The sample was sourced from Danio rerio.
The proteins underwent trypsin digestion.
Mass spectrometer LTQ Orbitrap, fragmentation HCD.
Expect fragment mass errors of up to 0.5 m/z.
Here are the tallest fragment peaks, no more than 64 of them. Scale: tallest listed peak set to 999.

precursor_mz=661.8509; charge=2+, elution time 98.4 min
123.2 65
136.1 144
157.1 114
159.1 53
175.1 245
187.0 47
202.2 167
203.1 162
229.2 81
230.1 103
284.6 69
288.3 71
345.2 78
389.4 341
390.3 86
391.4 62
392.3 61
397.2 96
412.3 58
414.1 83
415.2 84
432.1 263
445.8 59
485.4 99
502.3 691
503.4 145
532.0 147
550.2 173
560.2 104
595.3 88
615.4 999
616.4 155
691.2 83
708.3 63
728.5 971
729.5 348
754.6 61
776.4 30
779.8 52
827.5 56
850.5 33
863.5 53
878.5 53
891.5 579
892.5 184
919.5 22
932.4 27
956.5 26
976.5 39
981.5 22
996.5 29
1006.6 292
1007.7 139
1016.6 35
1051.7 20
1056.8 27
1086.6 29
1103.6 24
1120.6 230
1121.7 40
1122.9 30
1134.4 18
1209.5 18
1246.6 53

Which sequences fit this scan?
{"SDNDYLILTLR": "confident"}

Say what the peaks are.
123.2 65 unassigned
136.1 144 imm Y
157.1 114 y1-H2O
159.1 53 unassigned
175.1 245 y1
187.0 47 unassigned
202.2 167 unassigned
203.1 162 b2
229.2 81 unassigned
230.1 103 unassigned
284.6 69 unassigned
288.3 71 y2
345.2 78 unassigned
389.4 341 y3
390.3 86 y3 isotope
391.4 62 unassigned
392.3 61 unassigned
397.2 96 unassigned
412.3 58 unassigned
414.1 83 b4-H2O
415.2 84 b4-NH3
432.1 263 b4
445.8 59 unassigned
485.4 99 unassigned
502.3 691 y4
503.4 145 y4 isotope
532.0 147 unassigned
550.2 173 unassigned
560.2 104 unassigned
595.3 88 b5
615.4 999 y5
616.4 155 y5 isotope
691.2 83 b6-NH3
708.3 63 b6
728.5 971 y6
729.5 348 y6 isotope
754.6 61 unassigned
776.4 30 unassigned
779.8 52 unassigned
827.5 56 unassigned
850.5 33 unassigned
863.5 53 unassigned
878.5 53 unassigned
891.5 579 y7
892.5 184 y7 isotope
919.5 22 unassigned
932.4 27 unassigned
956.5 26 unassigned
976.5 39 unassigned
981.5 22 unassigned
996.5 29 unassigned
1006.6 292 y8
1007.7 139 y8 isotope
1016.6 35 unassigned
1051.7 20 unassigned
1056.8 27 unassigned
1086.6 29 unassigned
1103.6 24 y9-NH3
1120.6 230 y9
1121.7 40 y9 isotope
1122.9 30 unassigned
1134.4 18 unassigned
1209.5 18 unassigned
1246.6 53 unassigned

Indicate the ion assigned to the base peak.
Identity of m/z 615.4: y5 - the last 5 residues (ILTLR), charge 1+.